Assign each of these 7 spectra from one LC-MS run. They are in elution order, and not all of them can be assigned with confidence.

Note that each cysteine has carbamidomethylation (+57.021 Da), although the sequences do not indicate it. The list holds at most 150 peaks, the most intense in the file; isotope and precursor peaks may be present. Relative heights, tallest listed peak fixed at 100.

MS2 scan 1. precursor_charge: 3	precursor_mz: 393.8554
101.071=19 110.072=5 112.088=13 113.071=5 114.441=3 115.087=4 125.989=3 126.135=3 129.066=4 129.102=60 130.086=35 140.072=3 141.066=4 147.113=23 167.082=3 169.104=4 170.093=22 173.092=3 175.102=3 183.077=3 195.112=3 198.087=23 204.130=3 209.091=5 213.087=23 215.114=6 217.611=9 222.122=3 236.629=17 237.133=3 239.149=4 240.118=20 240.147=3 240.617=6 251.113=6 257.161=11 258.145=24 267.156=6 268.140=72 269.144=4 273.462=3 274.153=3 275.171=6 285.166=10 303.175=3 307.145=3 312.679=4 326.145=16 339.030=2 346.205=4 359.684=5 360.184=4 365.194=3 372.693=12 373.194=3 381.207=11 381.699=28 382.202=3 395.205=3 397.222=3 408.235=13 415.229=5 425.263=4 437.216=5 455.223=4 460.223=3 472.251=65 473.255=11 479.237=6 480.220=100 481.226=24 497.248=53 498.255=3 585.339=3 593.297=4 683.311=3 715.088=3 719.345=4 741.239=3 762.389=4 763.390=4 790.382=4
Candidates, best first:
1. QRPDLGS[+79.9663]AQK, probability 99%
Mods: phosphorylation on S7
Calculated monoisotopic mass: 1178.5445 Da
Protein match: DNA replication licensing factor MCM4 (MCM4, P33991)
Location: 114-123
Ions assigned:
a1 101.07
R-NH3 immonium 112.09
y1-H2O 129.10
y1-NH3 130.09
y1 147.11
internal PD 213.09
y5-H3PO4²⁺ 236.63
y5-H3PO4²⁺ iso1 237.13
b4-H2O²⁺ 240.12
b4-H2O²⁺ iso1 240.62
y2-H2O 257.16
y2-NH3 258.15
b2-H2O 267.16
b2-NH3 268.14
b2-NH3 iso1 269.14
y2 275.17
b2 285.17
y3 346.21
b3-NH3 365.19
y4-H3PO4 415.23
y5-H3PO4 472.25
y5-H3PO4 iso1 473.26
b4-H2O 479.24
b4-NH3 480.22
b4-NH3 iso1 481.23
b4 497.25
b4 iso1 498.26
y6-H3PO4 585.34
b5-NH3 593.30
y6 683.31

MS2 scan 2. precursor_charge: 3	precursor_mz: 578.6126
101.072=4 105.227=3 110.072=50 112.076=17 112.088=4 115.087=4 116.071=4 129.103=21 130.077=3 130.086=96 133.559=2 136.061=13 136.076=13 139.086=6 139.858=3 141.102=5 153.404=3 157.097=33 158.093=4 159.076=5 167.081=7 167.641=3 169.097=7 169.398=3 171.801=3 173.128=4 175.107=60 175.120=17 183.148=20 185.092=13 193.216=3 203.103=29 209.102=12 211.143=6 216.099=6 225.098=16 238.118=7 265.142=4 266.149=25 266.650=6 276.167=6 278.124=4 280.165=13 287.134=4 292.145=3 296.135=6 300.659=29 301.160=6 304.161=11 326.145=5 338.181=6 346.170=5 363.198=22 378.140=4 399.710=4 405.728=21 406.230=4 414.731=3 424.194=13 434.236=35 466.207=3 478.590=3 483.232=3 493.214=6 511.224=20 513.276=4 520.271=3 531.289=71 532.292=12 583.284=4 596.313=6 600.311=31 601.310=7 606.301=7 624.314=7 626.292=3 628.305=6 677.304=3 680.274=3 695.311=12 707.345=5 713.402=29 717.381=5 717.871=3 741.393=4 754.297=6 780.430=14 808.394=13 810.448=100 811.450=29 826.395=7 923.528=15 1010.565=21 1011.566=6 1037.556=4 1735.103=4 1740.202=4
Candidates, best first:
1. TTSQAHSLPLS[+79.9663]PASTR, probability 99%
Mods: phosphorylation on S11
Calculated monoisotopic mass: 1732.8145 Da
Protein match: Nuclear factor NF-kappa-B p105 subunit (NFKB1, P19838)
Location: 897-912
Ions assigned:
Q immonium 101.07
H immonium 110.07
R-NH3 immonium 112.09
internal PA-CO 141.10
y1-NH3 158.09
internal AS 159.08
internal PA 169.10
a2 175.11
y1 175.12
internal LP-CO 183.15
b2-H2O 185.09
b2 203.10
internal AH 209.10
internal LP 211.14
internal SQ 216.10
internal HS 225.10
y5²⁺ 266.15
y5²⁺ iso1 266.65
y2 276.17
internal AHS-H2O 278.12
internal SQA 287.13
internal AHS 296.14
y6-H3PO4²⁺ 300.66
y6-H3PO4²⁺ iso1 301.16
internal HSL 338.18
y3-NH3 346.17
y3 363.20
internal PLS[+79.9663] 378.14
y8-H3PO4²⁺ 405.73
y8-H3PO4²⁺ iso1 406.23
internal SQAH 424.19
y4 434.24
y5-H2O 513.28
y5 531.29
y5 iso1 532.29
y6-H3PO4 600.31
y6-H3PO4 iso1 601.31
b6 626.29
b13-H2O²⁺ 677.30
y6-H2O 680.27
b7-H2O 695.31
y7-H3PO4 713.40
y14-H3PO4²⁺ 717.38
b8-H2O 808.39
y8-H3PO4 810.45
y8-H3PO4 iso1 811.45
b8 826.40
y9-H3PO4 923.53
y10-H3PO4 1010.57
y10-H3PO4 iso1 1011.57

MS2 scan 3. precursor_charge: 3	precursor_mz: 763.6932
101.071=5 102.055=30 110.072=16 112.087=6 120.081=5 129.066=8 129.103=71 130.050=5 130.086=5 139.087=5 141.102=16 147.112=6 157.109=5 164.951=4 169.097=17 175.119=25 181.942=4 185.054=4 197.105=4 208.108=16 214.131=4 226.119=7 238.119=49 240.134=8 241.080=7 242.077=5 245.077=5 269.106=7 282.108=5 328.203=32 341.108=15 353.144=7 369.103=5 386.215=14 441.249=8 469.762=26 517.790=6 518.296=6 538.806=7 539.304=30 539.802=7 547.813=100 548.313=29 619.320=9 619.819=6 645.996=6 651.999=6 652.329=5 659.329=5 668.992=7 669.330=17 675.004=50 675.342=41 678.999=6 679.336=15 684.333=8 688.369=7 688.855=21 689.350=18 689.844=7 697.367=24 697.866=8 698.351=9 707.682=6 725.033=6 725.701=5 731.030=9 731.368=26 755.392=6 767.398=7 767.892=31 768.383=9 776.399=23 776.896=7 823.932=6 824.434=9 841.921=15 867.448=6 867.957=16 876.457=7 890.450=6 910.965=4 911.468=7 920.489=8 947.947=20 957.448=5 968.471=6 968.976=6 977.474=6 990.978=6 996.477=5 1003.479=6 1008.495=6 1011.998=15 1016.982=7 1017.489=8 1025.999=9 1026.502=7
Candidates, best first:
1. APSDSSLGT[+79.9663]PSDGRPELRGPGR, probability 50%
2. APSDS[+79.9663]SLGTPSDGRPELRGPGR, probability 30%
3. APSDSS[+79.9663]LGTPSDGRPELRGPGR, probability 10%
4. APS[+79.9663]DSSLGTPSDGRPELRGPGR, probability 5%
Protein match: Cdc42-interacting protein 4 (TRIP10, Q15642)
Location: 294-315
Ions assigned, taking the likeliest candidate:
E immonium 102.06
R-NH3 immonium 112.09
a2 141.10
y1-H2O 157.11
b2 169.10
y1 175.12
y2-H2O 214.13
b3-H2O 238.12
y6²⁺ 328.20
b4-H2O 353.14
y4 386.22
y8²⁺ 441.25
y10-H2O²⁺ 538.81
y10-NH3²⁺ 539.30
y10-NH3²⁺ iso1 539.80
y10²⁺ 547.81
y10²⁺ iso1 548.31
y13-H2O²⁺ 688.37
y13-NH3²⁺ 688.86
y13-NH3²⁺ iso1 689.35
y13²⁺ 697.37
y13²⁺ iso1 697.87
precursor-H3PO4³⁺ 731.03
y15-H3PO4²⁺ 767.40
y16-H3PO4²⁺ 823.93
y16-H3PO4²⁺ iso1 824.43
y17-H3PO4²⁺ 867.45
y18-H3PO4²⁺ 910.97
y18-H3PO4²⁺ iso1 911.47
y20-H3PO4²⁺ 1012.00

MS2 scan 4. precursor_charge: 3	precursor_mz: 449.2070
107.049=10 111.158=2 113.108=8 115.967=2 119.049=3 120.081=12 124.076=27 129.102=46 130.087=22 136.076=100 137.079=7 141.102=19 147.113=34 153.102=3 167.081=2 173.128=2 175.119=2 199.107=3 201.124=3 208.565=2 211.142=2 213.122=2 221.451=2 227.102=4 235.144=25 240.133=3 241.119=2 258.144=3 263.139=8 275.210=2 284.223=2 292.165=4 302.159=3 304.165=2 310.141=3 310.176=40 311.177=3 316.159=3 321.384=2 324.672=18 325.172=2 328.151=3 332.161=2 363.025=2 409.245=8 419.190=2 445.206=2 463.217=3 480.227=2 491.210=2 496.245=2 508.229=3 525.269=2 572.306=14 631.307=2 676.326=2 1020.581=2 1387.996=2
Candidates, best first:
1. KESYS[+79.9663]VYVYK, probability 85%
2. KES[+79.9663]YSVYVYK, probability 10%
Mods: phosphorylation on S5
Calculated monoisotopic mass: 1344.6003 Da
Ions assigned, taking the likeliest candidate:
y1-H2O 129.10
y1-NH3 130.09
Y immonium 136.08
Y immonium iso1 137.08
y1 147.11
internal VY-CO 235.14
b2-H2O 240.13
b2-NH3 241.12
b2 258.14
internal VY 263.14
y2-H2O 292.17
y2 310.18
y2 iso1 311.18
b3-NH3 328.15
y3 409.25
b4-NH3 491.21
internal VYVY 525.27
y4 572.31
b6-H3PO4 676.33

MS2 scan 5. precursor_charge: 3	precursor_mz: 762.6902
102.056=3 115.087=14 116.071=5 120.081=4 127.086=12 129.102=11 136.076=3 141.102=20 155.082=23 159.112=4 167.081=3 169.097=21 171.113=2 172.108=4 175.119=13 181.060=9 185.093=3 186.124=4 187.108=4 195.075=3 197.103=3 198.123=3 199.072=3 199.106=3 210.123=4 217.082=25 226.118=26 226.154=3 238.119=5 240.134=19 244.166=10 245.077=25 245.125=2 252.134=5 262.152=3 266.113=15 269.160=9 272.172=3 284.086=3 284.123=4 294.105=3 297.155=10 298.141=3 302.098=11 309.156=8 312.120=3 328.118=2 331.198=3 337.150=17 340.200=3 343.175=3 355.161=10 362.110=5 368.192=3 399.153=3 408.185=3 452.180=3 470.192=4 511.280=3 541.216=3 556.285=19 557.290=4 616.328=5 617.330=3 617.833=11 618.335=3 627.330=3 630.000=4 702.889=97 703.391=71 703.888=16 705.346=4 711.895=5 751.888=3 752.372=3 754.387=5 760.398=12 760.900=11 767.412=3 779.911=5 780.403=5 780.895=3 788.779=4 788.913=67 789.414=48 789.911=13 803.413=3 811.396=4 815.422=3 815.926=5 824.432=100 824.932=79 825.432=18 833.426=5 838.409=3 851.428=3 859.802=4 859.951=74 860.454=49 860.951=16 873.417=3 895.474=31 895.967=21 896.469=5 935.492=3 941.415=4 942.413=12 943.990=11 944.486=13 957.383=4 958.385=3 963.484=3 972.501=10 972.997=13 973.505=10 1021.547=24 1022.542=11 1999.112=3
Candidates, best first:
1. DEGPAAAGDGLGRPLGPTPS[+79.9663]QSR, probability 70%
2. DEGPAAAGDGLGRPLGPT[+79.9663]PSQSR, probability 25%
Protein match: Solute carrier family 12 member 2 (SLC12A2, P55011)
Location: 58-80
Ions assigned, taking the likeliest candidate:
E immonium 102.06
internal GP-CO 127.09
internal PA-CO 141.10
internal GP 155.08
internal PA 169.10
internal GL 171.11
y1 175.12
internal PT 199.11
a2 217.08
internal GPA 226.12
internal PAA 240.13
b2 245.08
y2-NH3 245.13
y2 262.15
internal EGP-H2O 266.11
b3-H2O 284.09
internal EGP 284.12
internal GPAA 297.16
b3 302.10
internal EGPA 355.16
internal PAAAG 368.19
b4 399.15
b5-H2O 452.18
b5 470.19
y10-H3PO4²⁺ 511.28
b6 541.22
y5-H3PO4 556.29
y5-H3PO4 iso1 557.29
y12-H3PO4²⁺ 617.83
y12-H3PO4²⁺ iso1 618.34
y14-H3PO4²⁺ 702.89
y14-H3PO4²⁺ iso1 703.39
y14-H3PO4²⁺ iso2 703.89
y14²⁺ 751.89
y7-H3PO4 754.39
y15-H3PO4²⁺ 760.40
y15-H3PO4²⁺ iso1 760.90
y16-H3PO4²⁺ 788.91
y16-H3PO4²⁺ iso1 789.41
y16-H3PO4²⁺ iso2 789.91
y8-H3PO4 811.40
y17-H3PO4²⁺ 824.43
y17-H3PO4²⁺ iso1 824.93
y17-H3PO4²⁺ iso2 825.43
y18-H3PO4²⁺ 859.95
y18-H3PO4²⁺ iso1 860.45
y18-H3PO4²⁺ iso2 860.95
y17²⁺ 873.42
y19-H3PO4²⁺ 895.47
y20-H3PO4²⁺ 943.99
y20-H3PO4²⁺ iso1 944.49
y21-H3PO4²⁺ 972.50
y21-H3PO4²⁺ iso1 973.00
y21-H3PO4²⁺ iso2 973.51
y10-H3PO4 1021.55
y10-H3PO4 iso1 1022.54

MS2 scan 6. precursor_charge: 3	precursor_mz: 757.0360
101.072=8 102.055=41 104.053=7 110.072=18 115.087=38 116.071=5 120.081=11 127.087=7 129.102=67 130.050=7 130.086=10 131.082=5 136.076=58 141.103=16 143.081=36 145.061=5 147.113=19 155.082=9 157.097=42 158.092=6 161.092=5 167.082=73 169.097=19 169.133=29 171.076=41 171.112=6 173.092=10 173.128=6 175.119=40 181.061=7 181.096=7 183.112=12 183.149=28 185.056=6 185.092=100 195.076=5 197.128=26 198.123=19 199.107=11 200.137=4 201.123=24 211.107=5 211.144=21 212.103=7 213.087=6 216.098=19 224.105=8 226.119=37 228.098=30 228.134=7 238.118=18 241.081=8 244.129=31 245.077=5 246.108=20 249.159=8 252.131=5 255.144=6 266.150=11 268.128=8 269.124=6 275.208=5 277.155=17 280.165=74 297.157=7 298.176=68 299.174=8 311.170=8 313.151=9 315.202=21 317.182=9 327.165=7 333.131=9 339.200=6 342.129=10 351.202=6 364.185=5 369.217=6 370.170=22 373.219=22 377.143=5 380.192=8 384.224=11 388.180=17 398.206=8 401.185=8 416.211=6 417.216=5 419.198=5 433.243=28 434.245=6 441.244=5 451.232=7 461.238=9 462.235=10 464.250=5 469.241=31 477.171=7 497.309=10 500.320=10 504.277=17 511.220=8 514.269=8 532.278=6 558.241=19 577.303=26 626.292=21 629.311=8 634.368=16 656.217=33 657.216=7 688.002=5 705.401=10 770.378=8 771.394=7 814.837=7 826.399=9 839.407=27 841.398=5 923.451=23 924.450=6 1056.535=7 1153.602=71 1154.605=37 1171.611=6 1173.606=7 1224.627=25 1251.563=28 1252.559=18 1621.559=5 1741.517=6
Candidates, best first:
1. AATSGVPSIYAPSTYAHLS[+79.9663]PAK, probability 99%
Mods: phosphorylation on S19
Calculated monoisotopic mass: 2268.0828 Da
Protein match: Lipolysis-stimulated lipoprotein receptor (LSR, Q86X29)
Location: 314-335
Ions assigned:
H immonium 110.07
a2 115.09
y1-H2O 129.10
y1-NH3 130.09
Y immonium 136.08
b2 143.08
y1 147.11
y2-H2O 200.14
y2-NH3 201.12
b3-H2O 226.12
internal TSG-H2O 228.10
b3 244.13
internal TSG 246.11
y5-H3PO4²⁺ 249.16
y3-NH3 298.18
b4-H2O 313.15
y3 315.20
internal SIY 364.19
b5-H2O 370.17
y4-H3PO4 384.22
b5 388.18
internal PSIY 461.24
b6-H2O 469.24
y5-H3PO4 497.31
internal PSIYA 532.28
y11-H3PO4²⁺ 577.30
y11²⁺ 626.29
y6-H3PO4 634.37
y7-H3PO4 705.40
y11-H3PO4 1153.60
y11-H3PO4 iso1 1154.61
y12-H3PO4 1224.63

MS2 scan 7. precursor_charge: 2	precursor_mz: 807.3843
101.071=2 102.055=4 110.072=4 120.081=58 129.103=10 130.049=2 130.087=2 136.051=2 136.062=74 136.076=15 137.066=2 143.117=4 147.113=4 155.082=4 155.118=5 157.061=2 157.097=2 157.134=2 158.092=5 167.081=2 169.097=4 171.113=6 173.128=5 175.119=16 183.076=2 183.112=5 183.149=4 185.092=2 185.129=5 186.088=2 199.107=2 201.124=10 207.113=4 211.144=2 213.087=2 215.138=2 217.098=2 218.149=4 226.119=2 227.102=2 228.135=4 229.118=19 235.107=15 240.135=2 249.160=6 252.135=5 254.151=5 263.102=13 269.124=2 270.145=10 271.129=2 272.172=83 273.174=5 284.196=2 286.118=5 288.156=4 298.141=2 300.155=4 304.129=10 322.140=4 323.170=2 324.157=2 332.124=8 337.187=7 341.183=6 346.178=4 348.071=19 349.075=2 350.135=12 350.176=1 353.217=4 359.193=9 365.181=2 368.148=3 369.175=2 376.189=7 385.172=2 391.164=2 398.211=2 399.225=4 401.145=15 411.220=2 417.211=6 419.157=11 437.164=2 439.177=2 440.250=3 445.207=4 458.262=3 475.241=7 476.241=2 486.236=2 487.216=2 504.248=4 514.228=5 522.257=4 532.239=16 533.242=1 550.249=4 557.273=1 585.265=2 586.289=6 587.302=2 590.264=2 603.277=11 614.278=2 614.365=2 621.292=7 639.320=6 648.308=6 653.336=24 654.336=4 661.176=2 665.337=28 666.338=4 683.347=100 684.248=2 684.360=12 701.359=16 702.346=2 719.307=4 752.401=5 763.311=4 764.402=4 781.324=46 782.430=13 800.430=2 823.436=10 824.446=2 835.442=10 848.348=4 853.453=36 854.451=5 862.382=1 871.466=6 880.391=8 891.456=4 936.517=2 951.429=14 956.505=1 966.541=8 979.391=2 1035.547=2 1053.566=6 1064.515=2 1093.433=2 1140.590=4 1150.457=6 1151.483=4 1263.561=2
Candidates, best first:
1. IDFSSIAVPGTSS[+79.9663]PR, probability 90%
2. IDFSSIAVPGTS[+79.9663]SPR, probability 5%
Mods: phosphorylation on S13
Calculated monoisotopic mass: 1612.7498 Da
Protein match: Protein DDI1 homolog 2 (DDI2, Q5TDH0)
Location: 94-108
Ions assigned, taking the likeliest candidate:
F immonium 120.08
internal AV-CO 143.12
internal PG 155.08
internal IA-CO 157.13
y1-NH3 158.09
internal AV 171.11
y1 175.12
internal IA 185.13
a2 201.12
internal FS-CO 207.11
internal FS-H2O 217.10
b2 229.12
internal FS 235.11
internal VPG 254.15
internal DF 263.10
internal SSI-H2O 270.15
y2 272.17
y2 iso1 273.17
internal IAV 284.20
internal SSI 288.16
internal FSS-H2O 304.13
internal FSS 322.14
internal DFS-H2O 332.12
internal DFS 350.14
internal SSIA 359.19
b3 376.19
y7²⁺ 391.16
internal DFSS 437.16
b4-H2O 445.21
a5 522.26
b5-H2O 532.24
b5-H2O iso1 533.24
b5 550.25
y6-H3PO4 586.29
y7-H3PO4 683.35
y7-H2O 763.31
y7 781.32
y9-H3PO4 853.45
y9-H3PO4 iso1 854.45
y8-H2O 862.38
y8 880.39
y9 951.43
y10-H3PO4 966.54
y11-H3PO4 1053.57
y10 1064.52
y12-H3PO4 1140.59

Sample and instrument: Species sampled: Homo sapiens. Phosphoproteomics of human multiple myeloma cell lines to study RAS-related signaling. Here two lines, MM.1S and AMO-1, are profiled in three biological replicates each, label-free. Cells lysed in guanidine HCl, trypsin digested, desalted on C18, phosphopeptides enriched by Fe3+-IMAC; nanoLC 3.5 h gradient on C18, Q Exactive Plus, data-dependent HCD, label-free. The sample: health: multiple myeloma; strain: MM.1S; extract: phosphopeptide enrichment (Fe3+-IMAC). Enzyme: trypsin. The instrument in this experiment was Q Exactive Plus; ions were fragmented by HCD.